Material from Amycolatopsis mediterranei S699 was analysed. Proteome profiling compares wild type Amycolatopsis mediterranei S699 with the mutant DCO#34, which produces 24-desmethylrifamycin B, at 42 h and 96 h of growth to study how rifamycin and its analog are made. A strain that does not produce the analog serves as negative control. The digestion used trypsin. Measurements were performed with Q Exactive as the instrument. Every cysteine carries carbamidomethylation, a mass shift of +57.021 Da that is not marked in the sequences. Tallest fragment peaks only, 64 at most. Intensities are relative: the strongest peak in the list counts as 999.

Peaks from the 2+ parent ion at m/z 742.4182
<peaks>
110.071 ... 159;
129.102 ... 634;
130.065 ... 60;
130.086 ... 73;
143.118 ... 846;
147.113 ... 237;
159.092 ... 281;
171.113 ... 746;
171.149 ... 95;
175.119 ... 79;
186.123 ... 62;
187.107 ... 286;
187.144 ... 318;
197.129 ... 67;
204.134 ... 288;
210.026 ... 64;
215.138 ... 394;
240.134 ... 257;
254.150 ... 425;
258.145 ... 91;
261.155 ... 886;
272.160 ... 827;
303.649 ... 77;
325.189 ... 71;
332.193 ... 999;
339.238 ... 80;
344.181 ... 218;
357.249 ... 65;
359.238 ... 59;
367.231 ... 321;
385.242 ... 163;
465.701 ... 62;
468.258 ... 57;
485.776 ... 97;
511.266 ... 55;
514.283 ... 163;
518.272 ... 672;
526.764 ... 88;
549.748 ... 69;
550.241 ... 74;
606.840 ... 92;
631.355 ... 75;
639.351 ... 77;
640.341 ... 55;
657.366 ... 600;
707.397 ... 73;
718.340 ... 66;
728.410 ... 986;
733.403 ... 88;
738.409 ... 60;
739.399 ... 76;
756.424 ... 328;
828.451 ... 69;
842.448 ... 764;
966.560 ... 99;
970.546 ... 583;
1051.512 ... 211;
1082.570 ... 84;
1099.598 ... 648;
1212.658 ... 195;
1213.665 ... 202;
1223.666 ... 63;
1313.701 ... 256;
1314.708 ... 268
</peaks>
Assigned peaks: 332.193 y4; 728.410 y7; 261.155 y3; 143.118 a2; 272.160 b3; 842.448 y8; 171.113 b2; 518.272 y5; 1099.598 y10; 129.102 y1-H2O; 657.366 y12 2+; 970.546 y9; 254.150 b3-H2O; 215.138 int TL; 756.424 b7; 367.231 b4-H2O; 187.144 int TL-CO; 204.134 y2; 187.107 y2-NH3; 159.092 W immonium; 240.134 int EK-H2O; 147.113 y1; 344.181 int TLE; 385.242 b4; 514.283 b5; 966.560 b9; 485.776 y9 2+; 606.840 y11 2+; 258.145 int EK; 733.403 precursor-H2O 2+; 1082.570 y10-NH3; 739.399 b7-NH3; 631.355 y6; 130.086 y1-NH3; 325.189 int NPL; 197.129 int TL-H2O; 357.249 a4; 1223.666 b11; 186.123 y2-H2O; 738.409 b7-H2O; 468.258 int PLWA; 511.266 int NPLW
Possible sequences: {"AVTLEKNPLWAGGK": "confident"}
Molecular formula: C68H110N18O19; Theoretical neutral mass: 1482.8195 Da; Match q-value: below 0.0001; Order not fixed by the main ion series: A1-V2